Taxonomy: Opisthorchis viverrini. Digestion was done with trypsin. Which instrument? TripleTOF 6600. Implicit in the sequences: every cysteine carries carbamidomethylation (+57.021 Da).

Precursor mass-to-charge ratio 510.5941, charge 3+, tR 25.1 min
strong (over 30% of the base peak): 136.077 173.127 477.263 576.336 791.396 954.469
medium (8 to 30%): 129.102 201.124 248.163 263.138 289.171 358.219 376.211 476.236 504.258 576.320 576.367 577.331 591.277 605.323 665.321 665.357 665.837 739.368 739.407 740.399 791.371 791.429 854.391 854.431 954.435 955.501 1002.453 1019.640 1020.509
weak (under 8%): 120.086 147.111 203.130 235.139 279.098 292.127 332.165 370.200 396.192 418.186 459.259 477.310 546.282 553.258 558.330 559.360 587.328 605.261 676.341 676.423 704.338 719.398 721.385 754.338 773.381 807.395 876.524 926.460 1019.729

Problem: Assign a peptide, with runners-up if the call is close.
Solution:
1) SIKEFADYVTQTK 90%

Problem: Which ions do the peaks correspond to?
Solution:
y1-H2O 129.102
imm. Y 136.077
y1 147.111
a2 173.127
b2 201.124
y2 248.163
internal YV 263.138
internal DY 279.098
y6^2+ 370.200
y4-H2O 459.259
y4 477.263
y5-H2O 558.330
y5 576.336
a5 577.331
b5-H2O 587.328
b5 605.323
y6-H2O 721.385
y6 739.407
b7-H2O 773.381
b7 791.396
y7 854.431
a8 926.460
b8 954.469

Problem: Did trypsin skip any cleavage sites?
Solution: Yes, 1; the enzyme did not cut after K3.

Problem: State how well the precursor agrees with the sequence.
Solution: Error -11.0 ppm vs. calculated m/z 510.5997.

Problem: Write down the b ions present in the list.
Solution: b2, b5, b7 and b8.